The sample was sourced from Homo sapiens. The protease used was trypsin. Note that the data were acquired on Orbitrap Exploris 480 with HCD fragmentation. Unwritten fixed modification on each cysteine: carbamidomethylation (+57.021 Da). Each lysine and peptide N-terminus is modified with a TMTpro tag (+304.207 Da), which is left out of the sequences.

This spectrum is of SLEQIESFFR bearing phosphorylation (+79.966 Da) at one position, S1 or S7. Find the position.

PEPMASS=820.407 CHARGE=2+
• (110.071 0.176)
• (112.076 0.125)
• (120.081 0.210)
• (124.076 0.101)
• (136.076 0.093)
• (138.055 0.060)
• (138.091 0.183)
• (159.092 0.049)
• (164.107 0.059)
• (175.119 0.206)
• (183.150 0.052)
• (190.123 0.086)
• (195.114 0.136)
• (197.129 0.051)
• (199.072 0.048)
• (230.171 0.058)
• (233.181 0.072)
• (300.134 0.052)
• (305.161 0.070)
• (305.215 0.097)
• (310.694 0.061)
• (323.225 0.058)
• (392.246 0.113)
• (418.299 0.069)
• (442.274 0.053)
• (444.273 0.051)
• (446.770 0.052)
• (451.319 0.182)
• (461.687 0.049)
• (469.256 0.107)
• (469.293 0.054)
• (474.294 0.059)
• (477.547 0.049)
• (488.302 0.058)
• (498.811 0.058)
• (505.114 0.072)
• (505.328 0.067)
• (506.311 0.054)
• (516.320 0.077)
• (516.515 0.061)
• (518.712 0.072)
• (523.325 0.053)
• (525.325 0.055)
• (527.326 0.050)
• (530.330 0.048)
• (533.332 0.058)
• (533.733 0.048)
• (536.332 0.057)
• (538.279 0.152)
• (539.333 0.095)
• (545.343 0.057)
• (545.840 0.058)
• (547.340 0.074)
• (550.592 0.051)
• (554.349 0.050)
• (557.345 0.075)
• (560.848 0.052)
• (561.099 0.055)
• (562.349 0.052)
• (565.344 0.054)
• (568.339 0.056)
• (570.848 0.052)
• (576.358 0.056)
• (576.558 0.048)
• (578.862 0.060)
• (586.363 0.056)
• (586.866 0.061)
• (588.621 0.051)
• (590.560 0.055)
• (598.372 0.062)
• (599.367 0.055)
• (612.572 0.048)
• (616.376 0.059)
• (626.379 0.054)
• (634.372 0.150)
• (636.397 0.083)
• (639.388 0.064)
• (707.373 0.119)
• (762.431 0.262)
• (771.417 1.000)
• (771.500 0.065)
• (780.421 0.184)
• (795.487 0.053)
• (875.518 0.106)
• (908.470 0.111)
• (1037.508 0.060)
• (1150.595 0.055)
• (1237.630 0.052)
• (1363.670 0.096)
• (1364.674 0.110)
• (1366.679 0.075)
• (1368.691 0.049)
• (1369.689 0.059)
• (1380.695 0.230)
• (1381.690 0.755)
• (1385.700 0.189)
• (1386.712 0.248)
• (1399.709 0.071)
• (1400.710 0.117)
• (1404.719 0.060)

The modified residue is S7: SLEQIES(+79.97)FFR. Looking at b1 at 392.246, b3 at 634.372 and b4 at 762.431, the match is with S7, not with S1.

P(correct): 0.99
Ions assigned:
y1	175.119
y3	469.256
b1	392.246
b2	505.328
b3	634.372
b4	762.431
b5	875.518
y2-NH3	305.161
y4-H3PO4	538.279
y7-H3PO4	908.470
y8-H3PO4	1037.508
y9-H3PO4	1150.595
precursor-H3PO4 2+	771.417
imm F	120.081
whole tag	305.215